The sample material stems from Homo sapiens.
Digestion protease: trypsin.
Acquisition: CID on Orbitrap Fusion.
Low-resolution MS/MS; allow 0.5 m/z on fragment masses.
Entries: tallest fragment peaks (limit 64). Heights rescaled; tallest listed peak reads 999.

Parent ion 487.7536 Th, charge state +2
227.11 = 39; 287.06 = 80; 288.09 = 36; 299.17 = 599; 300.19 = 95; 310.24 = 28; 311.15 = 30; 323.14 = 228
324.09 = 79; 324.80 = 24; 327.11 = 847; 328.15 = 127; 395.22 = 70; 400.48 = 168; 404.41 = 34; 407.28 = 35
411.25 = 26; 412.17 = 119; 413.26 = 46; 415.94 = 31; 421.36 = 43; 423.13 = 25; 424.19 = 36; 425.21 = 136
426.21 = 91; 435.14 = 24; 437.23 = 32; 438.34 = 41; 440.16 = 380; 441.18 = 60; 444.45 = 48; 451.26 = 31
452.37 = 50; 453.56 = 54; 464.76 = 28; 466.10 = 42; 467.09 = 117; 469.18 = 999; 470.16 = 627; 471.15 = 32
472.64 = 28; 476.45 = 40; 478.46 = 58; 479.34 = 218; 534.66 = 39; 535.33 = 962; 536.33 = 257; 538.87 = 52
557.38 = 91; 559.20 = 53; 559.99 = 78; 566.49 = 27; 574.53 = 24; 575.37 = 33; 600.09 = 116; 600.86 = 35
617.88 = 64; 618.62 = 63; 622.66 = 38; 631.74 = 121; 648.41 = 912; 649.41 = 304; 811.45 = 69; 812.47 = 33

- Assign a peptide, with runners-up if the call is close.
  YYIPQYK
Certainty: secure

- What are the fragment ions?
  y4 at 535.33; y5 at 648.41; b2 at 327.11; a2 at 299.17; b3 at 440.16; y5 M+1 at 649.41; y4 M+1 at 536.33; a3 at 412.17; b3 M+1 at 441.18; y3 at 438.34; y2 at 310.24

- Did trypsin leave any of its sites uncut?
  Count: 0.

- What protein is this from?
  NADH dehydrogenase [ubiquinone] 1 alpha subcomplex assembly factor 2 (NDUFAF2, Q8N183), residues 33 to 39.

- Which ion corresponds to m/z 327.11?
  m/z 327.11, ion b2, the first 2 residues (YY), charge 1+.